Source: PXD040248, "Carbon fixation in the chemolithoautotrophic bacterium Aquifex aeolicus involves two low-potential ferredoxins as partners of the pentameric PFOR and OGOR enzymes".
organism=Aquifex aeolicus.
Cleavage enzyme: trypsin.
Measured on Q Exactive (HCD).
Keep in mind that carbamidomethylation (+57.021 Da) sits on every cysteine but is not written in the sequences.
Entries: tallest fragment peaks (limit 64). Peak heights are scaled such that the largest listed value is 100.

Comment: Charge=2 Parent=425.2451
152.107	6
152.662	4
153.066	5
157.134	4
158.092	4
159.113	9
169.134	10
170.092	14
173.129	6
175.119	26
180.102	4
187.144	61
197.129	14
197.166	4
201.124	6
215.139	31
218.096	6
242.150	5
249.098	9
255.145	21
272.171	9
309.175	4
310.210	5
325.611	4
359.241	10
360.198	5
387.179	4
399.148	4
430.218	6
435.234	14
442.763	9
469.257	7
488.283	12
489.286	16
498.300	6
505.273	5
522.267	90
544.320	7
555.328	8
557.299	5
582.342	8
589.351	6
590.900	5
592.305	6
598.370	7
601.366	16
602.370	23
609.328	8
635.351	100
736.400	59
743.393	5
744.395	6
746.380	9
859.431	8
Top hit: LTISYPR, probability 0.99
Modifications: none; Elemental formula: C39H64N10O11; Precursor error: +0.1 ppm; Explained intensity: 60%; Protein match: NADH-quinone oxidoreductase subunit C/D 1 (nuoC1, O66826); Protein positions: 363-369; Species: Aquifex aeolicus; Precursor neutral mass: 848.476 Da
Peak labels: 158.09 y1-NH3; 173.13 int. IS-CO; 175.12 y1; 187.14 a2; 197.13 b2-H2O; 201.12 int. IS; 215.14 b2; 255.15 y2-NH3; 272.17 y2; 309.18 y5-H2O^2+; 310.21 b3-H2O; 435.23 y3; 522.27 y4; 635.35 y5; 736.40 y6